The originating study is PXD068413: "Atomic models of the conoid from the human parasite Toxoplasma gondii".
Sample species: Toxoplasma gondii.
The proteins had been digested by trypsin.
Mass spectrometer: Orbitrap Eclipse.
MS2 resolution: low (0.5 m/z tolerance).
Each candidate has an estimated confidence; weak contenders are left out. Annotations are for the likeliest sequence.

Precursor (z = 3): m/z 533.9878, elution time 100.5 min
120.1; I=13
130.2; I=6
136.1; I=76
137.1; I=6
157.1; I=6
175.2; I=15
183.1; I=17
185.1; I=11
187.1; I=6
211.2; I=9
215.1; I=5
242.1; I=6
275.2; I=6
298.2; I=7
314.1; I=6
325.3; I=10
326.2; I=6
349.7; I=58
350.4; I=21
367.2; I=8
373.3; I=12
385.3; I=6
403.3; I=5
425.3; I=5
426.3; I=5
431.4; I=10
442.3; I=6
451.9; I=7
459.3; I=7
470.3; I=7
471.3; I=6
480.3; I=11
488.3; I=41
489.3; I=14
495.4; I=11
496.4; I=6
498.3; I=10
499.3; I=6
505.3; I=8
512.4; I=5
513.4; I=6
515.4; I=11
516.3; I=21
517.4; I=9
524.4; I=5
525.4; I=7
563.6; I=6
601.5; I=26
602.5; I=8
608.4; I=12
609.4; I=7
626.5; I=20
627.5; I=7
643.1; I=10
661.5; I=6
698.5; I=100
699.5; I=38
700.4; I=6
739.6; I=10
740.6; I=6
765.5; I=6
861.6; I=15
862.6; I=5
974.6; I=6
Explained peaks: 175.2 -> y1 | 373.3 -> y3 | 488.3 -> y4 | 601.5 -> y5 | 698.5 -> y6 | 349.7 -> y6(2+) | 861.6 -> y7 | 431.4 -> y7(2+) | 974.6 -> y8 | 185.1 -> b2 | 298.2 -> b3 | 513.4 -> b5 | 626.5 -> b6 | 739.6 -> b7 | 451.9 -> b8(2+) | 470.3 -> y4-H2O | 643.1 -> y11-H2O(2+) | 495.4 -> b5-H2O | 608.4 -> b6-H2O | 136.1 -> immonium Y | 489.3 -> y4 iso1 | 602.5 -> y5 iso1 | 627.5 -> b6 iso1 | 699.5 -> y6 iso1 | 740.6 -> b7 iso1 | 862.6 -> y7 iso1
Possible identities:
  LAIQSLLYPIDVVR | 0.99
Elemental formula: C75H126N18O20 | Theoretical neutral mass: 1598.9396 Da | Precursor mass error: +1.2 ppm | Bond coverage: 10 of 13 | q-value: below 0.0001 | Order not shown by the fragments: L1-A2, Q4-S5